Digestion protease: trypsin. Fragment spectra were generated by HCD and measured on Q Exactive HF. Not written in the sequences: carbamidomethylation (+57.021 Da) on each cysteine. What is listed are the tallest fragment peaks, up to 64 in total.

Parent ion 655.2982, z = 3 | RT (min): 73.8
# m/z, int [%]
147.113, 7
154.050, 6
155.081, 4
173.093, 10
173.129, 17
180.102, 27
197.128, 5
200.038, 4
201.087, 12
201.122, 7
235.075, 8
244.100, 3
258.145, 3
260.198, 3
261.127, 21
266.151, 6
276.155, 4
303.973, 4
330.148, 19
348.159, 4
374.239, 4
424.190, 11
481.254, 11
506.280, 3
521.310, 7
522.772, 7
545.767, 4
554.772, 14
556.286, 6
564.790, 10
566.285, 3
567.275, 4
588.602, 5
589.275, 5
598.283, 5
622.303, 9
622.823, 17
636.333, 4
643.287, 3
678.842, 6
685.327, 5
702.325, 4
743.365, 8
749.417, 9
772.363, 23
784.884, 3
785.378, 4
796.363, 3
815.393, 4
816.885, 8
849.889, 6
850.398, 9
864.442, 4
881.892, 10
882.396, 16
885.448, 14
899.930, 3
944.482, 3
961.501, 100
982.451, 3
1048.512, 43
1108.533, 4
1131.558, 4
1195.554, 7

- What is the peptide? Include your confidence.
  AEMM[Oxidation]ELN[Deamidated]DRFASYIEK (95%)

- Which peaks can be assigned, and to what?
  * 882.40 = y14++
* 201.09 = b2
* 173.09 = a2
* 564.79 = y9++
* 622.30 = y10++
* 743.37 = y12++
* 816.89 = y13++
* 147.11 = y1
* 678.84 = y11++
* 588.60 = y14+++
* 276.16 = y2
* 784.88 = y13-CH4SO++
* 258.15 = y2-H2O